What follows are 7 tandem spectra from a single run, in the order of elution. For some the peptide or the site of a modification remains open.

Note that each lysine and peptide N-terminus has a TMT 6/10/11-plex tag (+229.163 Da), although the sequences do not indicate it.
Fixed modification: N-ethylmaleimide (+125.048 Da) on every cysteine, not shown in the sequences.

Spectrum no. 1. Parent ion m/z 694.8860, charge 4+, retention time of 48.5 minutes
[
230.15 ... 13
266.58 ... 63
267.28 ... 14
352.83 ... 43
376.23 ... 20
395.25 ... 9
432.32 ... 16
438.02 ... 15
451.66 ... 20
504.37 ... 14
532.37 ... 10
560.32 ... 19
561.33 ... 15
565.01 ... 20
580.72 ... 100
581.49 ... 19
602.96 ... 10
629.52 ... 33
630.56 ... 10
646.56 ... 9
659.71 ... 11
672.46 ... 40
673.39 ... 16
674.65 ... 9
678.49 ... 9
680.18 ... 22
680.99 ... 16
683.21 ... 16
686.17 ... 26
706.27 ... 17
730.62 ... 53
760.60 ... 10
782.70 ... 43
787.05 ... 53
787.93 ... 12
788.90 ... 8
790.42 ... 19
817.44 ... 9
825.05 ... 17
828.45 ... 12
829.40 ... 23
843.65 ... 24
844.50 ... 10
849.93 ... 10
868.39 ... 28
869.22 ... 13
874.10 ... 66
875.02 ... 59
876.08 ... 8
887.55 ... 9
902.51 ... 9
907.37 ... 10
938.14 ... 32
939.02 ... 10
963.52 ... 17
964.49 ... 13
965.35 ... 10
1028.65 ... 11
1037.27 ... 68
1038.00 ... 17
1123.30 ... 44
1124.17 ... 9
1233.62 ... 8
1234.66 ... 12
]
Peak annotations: 532.37 y2; 266.58 y2++; 352.83 y4++; 963.52 y7; 602.96 y9++; 659.71 y10++; 760.60 y12++; 825.05 y13++; 938.14 y15++; 782.70 y17+++; 432.32 b2; 395.25 b3++; 902.51 b4; 565.01 b6++; 629.52 b7++; 730.62 b9++; 787.05 b10++; 843.65 b11++; 907.37 b12++; 1037.27 b15++; 1123.30 b17++; 868.39 b18+++; 964.49 y7 isotope
Call: SDKLPEEMALLQGSN(deam)GDKR
Est. probability: 95%
Competing matches: nothing close

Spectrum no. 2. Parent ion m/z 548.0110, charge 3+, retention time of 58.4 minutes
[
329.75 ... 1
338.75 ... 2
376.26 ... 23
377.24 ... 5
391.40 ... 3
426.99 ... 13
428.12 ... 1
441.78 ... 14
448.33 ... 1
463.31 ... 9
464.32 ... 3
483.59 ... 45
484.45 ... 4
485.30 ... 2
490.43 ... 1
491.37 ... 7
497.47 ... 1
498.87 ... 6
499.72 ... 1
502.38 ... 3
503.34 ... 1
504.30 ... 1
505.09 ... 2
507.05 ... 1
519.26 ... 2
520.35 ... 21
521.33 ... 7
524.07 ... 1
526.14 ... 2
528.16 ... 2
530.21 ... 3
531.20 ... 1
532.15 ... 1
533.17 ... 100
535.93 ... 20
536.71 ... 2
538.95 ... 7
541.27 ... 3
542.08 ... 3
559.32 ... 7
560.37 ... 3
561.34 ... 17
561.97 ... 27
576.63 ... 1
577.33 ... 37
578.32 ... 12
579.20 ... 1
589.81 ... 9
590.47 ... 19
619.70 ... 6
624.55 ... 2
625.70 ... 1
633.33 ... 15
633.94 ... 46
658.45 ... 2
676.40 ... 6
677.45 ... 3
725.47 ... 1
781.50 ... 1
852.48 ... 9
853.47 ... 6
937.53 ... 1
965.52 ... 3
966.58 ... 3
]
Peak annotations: 376.26 y1; 463.31 y2; 520.35 y3; 577.33 y4; 676.40 y5; 391.40 b7++; 852.48 b8; 426.99 b8++; 965.52 b9; 483.59 b9++; 533.17 b10++; 561.34 b11++; 589.81 b12++; 633.33 b13++; 502.38 y3-H2O; 559.32 y4-H2O; 377.24 y1 isotope; 464.32 y2 isotope; 503.34 y3-H2O isotope; 521.33 y3 isotope; 578.32 y4 isotope; 853.47 b8 isotope
Call: GLGAPVGALVGGSK with an M+1 precursor
Est. probability: 99%
Competing matches: nothing close

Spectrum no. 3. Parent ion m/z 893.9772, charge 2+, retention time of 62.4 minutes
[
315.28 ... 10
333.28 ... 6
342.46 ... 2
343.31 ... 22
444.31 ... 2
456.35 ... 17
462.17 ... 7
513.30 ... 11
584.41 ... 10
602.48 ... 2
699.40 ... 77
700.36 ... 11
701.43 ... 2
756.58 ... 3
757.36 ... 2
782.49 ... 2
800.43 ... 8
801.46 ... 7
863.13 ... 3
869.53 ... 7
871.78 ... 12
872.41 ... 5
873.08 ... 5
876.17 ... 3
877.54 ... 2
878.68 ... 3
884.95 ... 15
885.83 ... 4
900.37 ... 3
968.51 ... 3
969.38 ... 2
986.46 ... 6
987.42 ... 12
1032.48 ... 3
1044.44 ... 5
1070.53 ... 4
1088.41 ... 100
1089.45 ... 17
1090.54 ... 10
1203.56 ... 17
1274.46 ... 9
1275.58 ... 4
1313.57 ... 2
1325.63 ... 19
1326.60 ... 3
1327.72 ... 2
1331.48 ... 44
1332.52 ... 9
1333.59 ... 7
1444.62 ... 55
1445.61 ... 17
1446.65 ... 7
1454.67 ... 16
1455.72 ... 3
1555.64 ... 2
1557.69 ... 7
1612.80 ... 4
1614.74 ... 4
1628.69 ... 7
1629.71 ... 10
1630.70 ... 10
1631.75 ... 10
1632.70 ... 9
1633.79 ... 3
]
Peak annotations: 333.28 y3; 462.17 y4; 900.37 y8; 987.42 y9; 1088.41 y10; 1203.56 y11; 602.48 y11++; 1274.46 y12; 1331.48 y13; 1444.62 y14; 343.31 b1; 456.35 b2; 513.30 b3; 584.41 b4; 699.40 b5; 800.43 b6; 986.46 b8; 1325.63 b11; 1454.67 b12; 1555.64 b13; 1612.80 b14; 444.31 y4-H2O; 1070.53 y10-H2O; 1313.57 y13-H2O; 782.49 b6-H2O; 869.53 b7-H2O; 968.51 b8-H2O; 315.28 a1; 884.95 parent-H2O++; 700.36 b5 isotope; 1089.45 y10 isotope; 1275.58 y12 isotope; 1326.60 b11 isotope; 1332.52 y13 isotope; 1445.61 y14 isotope; 1455.72 b12 isotope
Call: ILGADTSVD(-h2o)LEETGR
Est. probability: 55%
Competing matches: ILGADTSVDLE(-h2o)ETGR (35%); none of these (10%)
The site of the modification is ambiguous.

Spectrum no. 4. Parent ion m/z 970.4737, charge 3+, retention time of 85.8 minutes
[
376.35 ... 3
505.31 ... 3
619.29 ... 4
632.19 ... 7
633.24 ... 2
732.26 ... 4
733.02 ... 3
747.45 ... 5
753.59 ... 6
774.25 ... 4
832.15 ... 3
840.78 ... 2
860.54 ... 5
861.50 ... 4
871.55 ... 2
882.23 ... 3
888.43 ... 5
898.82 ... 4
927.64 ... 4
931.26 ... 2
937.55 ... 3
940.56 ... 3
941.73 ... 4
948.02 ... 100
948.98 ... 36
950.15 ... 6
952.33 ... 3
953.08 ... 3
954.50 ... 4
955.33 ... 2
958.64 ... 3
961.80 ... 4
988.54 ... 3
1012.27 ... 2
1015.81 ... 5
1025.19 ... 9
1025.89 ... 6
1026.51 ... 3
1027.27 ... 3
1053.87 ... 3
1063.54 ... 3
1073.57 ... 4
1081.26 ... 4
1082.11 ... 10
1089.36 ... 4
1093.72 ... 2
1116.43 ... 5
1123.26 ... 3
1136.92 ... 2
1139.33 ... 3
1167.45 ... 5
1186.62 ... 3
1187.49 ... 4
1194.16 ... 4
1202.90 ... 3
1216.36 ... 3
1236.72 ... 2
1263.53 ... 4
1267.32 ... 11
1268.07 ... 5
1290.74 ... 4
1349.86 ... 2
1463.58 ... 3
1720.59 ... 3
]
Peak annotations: 376.35 y1; 505.31 y2; 619.29 y3; 747.45 y4; 860.54 y5; 988.54 y6; 1116.43 y7; 1167.45 y17++; 774.25 b5; 1463.58 b10; 732.26 b10++; 1025.19 b15++; 1267.32 b19++; 861.50 y5 isotope
Call: DMVAQCESNMSELQQLQNEK with an M+1 precursor
Est. probability: 90%
Competing matches: nothing close

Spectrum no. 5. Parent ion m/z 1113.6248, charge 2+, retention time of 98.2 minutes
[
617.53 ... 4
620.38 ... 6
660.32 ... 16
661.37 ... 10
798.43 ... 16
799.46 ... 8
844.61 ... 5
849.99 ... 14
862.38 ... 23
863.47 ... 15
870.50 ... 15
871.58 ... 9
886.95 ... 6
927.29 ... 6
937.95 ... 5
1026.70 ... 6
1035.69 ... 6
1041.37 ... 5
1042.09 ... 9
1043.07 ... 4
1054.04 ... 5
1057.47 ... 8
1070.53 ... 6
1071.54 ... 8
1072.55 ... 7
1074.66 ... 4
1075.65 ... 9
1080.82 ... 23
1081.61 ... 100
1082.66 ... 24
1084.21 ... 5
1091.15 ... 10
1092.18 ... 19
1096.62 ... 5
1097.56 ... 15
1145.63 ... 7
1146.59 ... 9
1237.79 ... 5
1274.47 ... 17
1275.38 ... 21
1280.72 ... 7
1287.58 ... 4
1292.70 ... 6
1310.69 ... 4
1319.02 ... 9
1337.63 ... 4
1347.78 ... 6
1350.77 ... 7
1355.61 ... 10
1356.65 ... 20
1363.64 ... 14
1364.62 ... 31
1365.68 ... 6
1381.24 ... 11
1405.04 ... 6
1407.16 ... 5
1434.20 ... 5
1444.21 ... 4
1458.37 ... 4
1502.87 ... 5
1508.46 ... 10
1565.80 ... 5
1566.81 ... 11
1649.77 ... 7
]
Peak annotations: 862.38 y5; 1145.63 y8; 1355.61 y10; 1565.80 y12; 660.32 b4; 870.50 b6; 1080.82 b8; 1363.64 b11; 1337.63 y10-H2O; 863.47 y5 isotope; 871.58 b6 isotope
Call: VMAEPIPLPADPM(ox)ELK with an M+1 precursor
Est. probability: 45%
Competing matches: VMAEPIPLPADP(ox)MELK with an M+1 precursor (5%); none of these (50%)
The site of the modification is ambiguous.

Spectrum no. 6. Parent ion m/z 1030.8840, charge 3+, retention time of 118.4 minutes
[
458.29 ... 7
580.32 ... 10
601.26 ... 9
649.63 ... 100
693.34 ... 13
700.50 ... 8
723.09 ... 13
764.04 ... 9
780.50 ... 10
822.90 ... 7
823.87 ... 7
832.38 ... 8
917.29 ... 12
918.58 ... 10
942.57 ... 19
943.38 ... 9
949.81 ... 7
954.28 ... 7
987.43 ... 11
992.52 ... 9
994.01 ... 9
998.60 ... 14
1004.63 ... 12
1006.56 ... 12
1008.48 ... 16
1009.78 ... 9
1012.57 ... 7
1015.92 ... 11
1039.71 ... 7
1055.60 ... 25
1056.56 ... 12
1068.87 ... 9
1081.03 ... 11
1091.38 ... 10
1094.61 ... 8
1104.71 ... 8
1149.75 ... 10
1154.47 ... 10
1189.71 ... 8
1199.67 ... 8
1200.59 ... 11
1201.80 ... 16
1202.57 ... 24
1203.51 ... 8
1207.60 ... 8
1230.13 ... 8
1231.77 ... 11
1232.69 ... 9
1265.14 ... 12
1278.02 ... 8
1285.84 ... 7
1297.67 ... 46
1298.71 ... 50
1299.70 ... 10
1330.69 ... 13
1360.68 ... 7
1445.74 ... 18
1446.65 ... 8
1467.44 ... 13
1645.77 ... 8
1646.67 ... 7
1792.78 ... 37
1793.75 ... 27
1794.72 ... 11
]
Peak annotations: 580.32 y3; 693.34 y4; 780.50 y5; 1004.63 y7; 1200.59 y9; 1297.67 y10; 649.63 y10++; 723.09 y11++; 822.90 y13++; 458.29 b1; 942.57 b6; 1055.60 b7; 1202.57 b8; 1330.69 b9; 1445.74 b10; 1645.77 b12; 1792.78 b13; 994.01 b15++; 987.43 y7-NH3; 943.38 b6 isotope; 1056.56 b7 isotope; 1203.51 b8 isotope; 1446.65 b10 isotope; 1646.67 b12 isotope; 1793.75 b13 isotope
Call: CLQSGVLFQDEAFPPVSHSLGFK with an M+1 precursor
Est. probability: 99%
Competing matches: nothing close

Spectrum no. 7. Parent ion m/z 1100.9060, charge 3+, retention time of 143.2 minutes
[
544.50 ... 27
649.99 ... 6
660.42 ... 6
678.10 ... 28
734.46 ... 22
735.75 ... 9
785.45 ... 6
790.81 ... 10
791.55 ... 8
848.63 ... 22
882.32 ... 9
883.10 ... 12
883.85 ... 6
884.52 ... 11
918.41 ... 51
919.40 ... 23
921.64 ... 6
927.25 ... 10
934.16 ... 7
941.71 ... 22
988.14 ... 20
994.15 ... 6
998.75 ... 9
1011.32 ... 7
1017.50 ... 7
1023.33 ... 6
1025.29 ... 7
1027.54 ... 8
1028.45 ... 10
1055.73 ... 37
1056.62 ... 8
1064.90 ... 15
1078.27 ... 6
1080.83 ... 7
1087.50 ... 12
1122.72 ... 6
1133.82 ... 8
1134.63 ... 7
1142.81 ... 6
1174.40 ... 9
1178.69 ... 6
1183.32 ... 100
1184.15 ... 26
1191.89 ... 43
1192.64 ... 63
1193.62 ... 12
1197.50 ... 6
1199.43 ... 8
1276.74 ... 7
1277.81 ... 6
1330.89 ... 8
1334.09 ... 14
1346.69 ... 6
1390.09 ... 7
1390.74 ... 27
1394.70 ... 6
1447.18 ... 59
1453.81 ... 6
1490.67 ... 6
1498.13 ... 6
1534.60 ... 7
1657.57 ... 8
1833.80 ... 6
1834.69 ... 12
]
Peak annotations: 918.41 y9; 1017.50 y10; 1534.60 y15; 1833.80 y18; 660.42 b4; 1087.50 b8; 544.50 b8++; 678.10 b11++; 734.46 b12++; 790.81 b13++; 848.63 b14++; 941.71 b16++; 1055.73 b18++; 1142.81 b20++; 1191.89 b21++; 1334.09 b24++; 1390.09 b25++; 927.25 b25+++; 1447.18 b26++; 1133.82 b20-H2O++; 1183.32 b21-H2O++; 919.40 y9 isotope
Call: GHHVAQLDPLGILDADLDSSVPADIISSTD
Est. probability: 99%
Competing matches: nothing close

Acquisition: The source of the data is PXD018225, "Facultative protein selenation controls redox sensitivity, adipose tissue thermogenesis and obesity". This sample is of Mus musculus origin. Protease for the digest: trypsin. Instrument used: LTQ Orbitrap Velos. Fragmentation used: CID. MS2 resolution: low (0.5 m/z tolerance).